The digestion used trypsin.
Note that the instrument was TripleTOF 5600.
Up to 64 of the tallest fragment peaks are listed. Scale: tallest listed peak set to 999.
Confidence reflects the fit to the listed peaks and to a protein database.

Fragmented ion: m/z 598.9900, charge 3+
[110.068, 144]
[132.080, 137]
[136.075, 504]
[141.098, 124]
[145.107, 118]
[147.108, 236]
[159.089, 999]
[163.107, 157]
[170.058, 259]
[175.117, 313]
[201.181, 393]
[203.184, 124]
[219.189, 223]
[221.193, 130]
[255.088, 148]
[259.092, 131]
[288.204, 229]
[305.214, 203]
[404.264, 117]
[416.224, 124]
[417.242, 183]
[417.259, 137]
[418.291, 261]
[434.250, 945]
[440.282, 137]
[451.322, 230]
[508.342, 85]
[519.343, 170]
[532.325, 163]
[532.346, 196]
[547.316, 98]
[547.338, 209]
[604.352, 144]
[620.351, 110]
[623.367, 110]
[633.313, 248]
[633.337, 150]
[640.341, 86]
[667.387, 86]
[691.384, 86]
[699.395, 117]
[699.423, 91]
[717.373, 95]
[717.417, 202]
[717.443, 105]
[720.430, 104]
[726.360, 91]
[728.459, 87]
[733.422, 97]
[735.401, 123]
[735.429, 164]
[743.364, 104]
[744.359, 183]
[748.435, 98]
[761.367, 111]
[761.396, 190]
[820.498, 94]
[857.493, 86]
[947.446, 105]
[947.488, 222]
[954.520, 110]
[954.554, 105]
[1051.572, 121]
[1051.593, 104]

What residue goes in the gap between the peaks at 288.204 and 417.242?
The gap amounts to 129.038; the matching residue is glutamate (E) at residue mass 129.043.

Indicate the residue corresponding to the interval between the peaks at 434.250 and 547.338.
The match is leucine or isoleucine (L/I): gap 113.088, residue mass 113.084.

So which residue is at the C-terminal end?
R = arginine.

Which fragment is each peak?
y1 175.117
y2 288.204
y3 417.242
y5 633.313
y6 761.367
y7 947.446
b1 434.250
b2 547.338
y6-H2O 743.364
a2 519.343
imm W 159.089

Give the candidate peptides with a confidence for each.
{"[iTRAQ8plex]-EITSIWQTDELR": "near certain"}

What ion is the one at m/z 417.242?
m/z 417.242 is identified as y3, representing the last 3 residues (ELR), charge 1+.